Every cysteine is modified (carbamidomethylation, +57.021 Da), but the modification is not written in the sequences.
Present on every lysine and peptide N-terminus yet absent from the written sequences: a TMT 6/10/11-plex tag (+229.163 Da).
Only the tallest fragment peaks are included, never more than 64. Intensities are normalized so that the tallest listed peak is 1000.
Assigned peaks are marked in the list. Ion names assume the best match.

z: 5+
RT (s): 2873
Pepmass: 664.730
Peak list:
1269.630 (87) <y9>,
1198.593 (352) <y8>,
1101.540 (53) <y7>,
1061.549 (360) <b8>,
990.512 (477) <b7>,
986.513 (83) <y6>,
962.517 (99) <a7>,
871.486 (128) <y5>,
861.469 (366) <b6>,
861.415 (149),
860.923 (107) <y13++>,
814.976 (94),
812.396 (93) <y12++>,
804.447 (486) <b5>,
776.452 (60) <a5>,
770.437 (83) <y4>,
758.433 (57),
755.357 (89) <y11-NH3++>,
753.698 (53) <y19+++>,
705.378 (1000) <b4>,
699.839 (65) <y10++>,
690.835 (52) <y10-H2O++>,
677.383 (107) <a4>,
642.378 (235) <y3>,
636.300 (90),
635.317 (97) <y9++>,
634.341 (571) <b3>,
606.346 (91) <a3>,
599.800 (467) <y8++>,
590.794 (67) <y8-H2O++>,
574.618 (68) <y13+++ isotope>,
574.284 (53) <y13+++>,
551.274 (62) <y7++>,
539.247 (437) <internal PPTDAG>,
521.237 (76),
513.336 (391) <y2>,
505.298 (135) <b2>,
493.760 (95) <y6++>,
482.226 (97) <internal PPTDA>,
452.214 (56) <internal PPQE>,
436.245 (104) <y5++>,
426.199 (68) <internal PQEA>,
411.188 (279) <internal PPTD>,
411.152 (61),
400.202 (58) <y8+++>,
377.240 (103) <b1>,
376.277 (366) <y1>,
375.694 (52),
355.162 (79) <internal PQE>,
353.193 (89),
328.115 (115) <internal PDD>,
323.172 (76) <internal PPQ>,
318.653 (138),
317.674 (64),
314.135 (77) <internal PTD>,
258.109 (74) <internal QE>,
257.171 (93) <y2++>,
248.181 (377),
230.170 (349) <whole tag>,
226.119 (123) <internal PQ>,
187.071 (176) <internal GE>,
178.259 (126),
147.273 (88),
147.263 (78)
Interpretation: FQEAVGEAPPTDAGPPQEAPDDTQEHK
How sure: 0.99
Modifications: only the fixed ones
Chemical formula: C138[13C]8H221N35[15N]2O51
Monoisotopic mass: 3318.6046 Da
Matched intensity: 86%
Backbone bonds with an ion: 20 of 26
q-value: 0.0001
Protein's organism: Cricetulus griseus
Observed mass: 3318.614 Da

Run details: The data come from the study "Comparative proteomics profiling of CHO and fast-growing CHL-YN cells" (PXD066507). The analysed material came from Cricetulus griseus. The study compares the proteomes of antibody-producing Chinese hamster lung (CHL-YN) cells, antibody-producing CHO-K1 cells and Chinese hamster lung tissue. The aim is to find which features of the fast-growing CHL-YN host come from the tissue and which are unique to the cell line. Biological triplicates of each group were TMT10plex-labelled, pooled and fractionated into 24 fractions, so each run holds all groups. The sample: tmt channels: CHO-K1-IgG cells, CHL-YN-IgG cells, lung tissue (triplicates); fraction: 24. The sample was digested using trypsin. The measurements used Orbitrap Fusion Lumos as the mass spectrometer and HCD for fragmentation.